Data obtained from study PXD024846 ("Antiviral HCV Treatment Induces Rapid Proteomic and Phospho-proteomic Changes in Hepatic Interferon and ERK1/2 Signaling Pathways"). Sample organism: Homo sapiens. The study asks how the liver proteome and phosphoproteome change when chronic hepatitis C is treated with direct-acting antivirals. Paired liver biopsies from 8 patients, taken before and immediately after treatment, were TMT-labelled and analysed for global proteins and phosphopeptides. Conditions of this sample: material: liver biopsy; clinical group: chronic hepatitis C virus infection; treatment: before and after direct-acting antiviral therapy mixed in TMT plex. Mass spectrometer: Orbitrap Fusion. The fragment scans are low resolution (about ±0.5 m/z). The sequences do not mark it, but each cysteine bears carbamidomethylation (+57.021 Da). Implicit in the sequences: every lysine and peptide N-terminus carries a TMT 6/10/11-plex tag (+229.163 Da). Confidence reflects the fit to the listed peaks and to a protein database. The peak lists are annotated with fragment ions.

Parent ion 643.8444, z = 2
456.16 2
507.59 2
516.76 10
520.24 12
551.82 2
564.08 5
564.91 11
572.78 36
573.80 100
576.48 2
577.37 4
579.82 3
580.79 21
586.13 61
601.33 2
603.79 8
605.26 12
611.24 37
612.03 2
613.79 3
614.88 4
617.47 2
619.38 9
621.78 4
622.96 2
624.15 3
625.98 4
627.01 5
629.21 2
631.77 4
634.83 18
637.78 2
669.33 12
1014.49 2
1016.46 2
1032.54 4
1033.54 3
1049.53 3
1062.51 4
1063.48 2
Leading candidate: unassigned
Measured neutral mass: 1285.674 Da